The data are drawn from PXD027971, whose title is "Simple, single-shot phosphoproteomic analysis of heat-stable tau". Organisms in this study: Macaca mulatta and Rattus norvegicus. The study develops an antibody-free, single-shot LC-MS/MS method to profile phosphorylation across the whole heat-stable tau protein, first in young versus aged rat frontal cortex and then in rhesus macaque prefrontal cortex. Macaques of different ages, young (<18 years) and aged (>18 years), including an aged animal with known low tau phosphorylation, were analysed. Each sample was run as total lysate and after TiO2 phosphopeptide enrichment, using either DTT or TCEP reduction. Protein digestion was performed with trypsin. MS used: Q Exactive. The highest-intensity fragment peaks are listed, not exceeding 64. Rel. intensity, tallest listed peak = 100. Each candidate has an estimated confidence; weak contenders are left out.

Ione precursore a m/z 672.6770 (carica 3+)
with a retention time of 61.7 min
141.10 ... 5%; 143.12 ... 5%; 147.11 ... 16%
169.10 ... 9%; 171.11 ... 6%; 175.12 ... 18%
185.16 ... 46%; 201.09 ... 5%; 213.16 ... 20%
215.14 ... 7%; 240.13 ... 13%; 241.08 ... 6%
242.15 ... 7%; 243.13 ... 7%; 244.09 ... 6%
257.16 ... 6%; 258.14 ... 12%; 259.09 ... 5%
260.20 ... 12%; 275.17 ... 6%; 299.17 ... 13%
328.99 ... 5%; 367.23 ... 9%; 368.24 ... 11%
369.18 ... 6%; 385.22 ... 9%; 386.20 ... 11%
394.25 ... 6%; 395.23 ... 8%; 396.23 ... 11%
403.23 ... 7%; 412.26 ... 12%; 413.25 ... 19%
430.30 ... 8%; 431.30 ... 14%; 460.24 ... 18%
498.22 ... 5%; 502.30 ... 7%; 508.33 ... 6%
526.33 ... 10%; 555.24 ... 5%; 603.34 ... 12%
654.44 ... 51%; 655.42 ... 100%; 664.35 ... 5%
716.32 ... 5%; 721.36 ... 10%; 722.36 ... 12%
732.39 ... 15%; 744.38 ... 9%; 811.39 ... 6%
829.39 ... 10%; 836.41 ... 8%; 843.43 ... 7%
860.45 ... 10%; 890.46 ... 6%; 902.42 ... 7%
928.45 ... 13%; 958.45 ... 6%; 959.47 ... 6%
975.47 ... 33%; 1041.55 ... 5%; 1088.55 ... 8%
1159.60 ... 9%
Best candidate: VLEEEKEAIN[Deamidated]QETVQQK (prob. 95%) or VLEEEKEAINQ[Deamidated]ETVQQK (prob. 5%)
The doubt is over which residue is modified.
PTMs: deamidation on N10
Elemental formula: C85H142N22O34
Theoretical neutral mass: 2015.0059 Da
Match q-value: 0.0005
Precursor neutral mass: 2015.009 Da
Explained peaks (top candidate):
147.11 → y(1)
185.16 → a(2)
213.16 → b(2)
257.16 → y(2)-18
258.14 → y(2)-17
275.17 → y(2)
385.22 → y(3)-18
386.20 → y(3)-17
403.23 → y(3)
502.30 → y(4)
603.34 → y(5)
732.39 → y(6)
829.39 → y(14)-17^2+
843.43 → y(7)-17
860.45 → y(7)
902.42 → y(15)^2+
928.45 → b(8)
958.45 → y(8)-17
975.47 → y(8)
1041.55 → b(9)
1088.55 → y(9)
1159.60 → y(10)